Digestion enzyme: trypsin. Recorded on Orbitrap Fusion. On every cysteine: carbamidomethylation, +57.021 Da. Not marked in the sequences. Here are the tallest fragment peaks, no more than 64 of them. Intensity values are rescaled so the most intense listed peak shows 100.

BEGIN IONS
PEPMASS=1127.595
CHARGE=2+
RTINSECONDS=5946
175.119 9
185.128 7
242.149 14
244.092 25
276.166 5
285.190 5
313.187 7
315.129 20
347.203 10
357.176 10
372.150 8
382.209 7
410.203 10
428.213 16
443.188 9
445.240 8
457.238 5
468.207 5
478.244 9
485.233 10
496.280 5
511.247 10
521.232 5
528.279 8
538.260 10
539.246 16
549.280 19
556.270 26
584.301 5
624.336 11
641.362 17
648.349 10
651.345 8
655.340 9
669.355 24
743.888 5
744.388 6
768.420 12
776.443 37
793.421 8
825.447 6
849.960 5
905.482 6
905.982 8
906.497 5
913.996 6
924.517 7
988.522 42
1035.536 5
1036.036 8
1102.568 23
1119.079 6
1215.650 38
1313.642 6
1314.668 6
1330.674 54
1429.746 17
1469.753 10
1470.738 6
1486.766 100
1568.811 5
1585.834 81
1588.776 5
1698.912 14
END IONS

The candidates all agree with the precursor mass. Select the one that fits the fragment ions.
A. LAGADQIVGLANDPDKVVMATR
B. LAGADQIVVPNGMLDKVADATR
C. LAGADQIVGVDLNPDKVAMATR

Candidate C, LAGADQIVGVDLNPDKVAMATR.

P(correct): 0.99
Annotation:
| m/z | ion |
|---|---|
| 175.119 | y1 |
| 276.166 | y2 |
| 347.203 | y3 |
| 478.244 | y4 |
| 549.280 | y5 |
| 648.349 | y6 |
| 776.443 | y7 |
| 988.522 | y9 |
| 1102.568 | y10 |
| 1215.650 | y11 |
| 1330.674 | y12 |
| 1429.746 | y13 |
| 1486.766 | y14 |
| 743.888 | y14++ |
| 1585.834 | y15 |
| 793.421 | y15++ |
| 1698.912 | y16 |
| 849.960 | y16++ |
| 913.996 | y17++ |
| 1035.536 | y20++ |
| 185.128 | b2 |
| 242.149 | b3 |
| 313.187 | b4 |
| 428.213 | b5 |
| 556.270 | b6 |
| 669.355 | b7 |
| 768.420 | b8 |
| 825.447 | b9 |
| 924.517 | b10 |
| 1313.642 | y12-NH3 |
| 1568.811 | y15-NH3 |
| 905.482 | y17-NH3++ |
| 410.203 | b5-H2O |
| 538.260 | b6-H2O |
| 539.246 | b6-NH3 |
| 651.345 | b7-H2O |
| 906.497 | b10-H2O |
| 285.190 | a4 |
| 528.279 | a6 |
| 641.362 | a7 |
| 1119.079 | p-NH3++ |
| 244.092 | internal DQ |
| 315.129 | internal ADQ |
| 357.176 | internal DQI |
| 372.150 | internal GADQ |
| 744.388 | y14++ 13C |
| 905.982 | y17-NH3++ 13C |
| 1036.036 | y20++ 13C |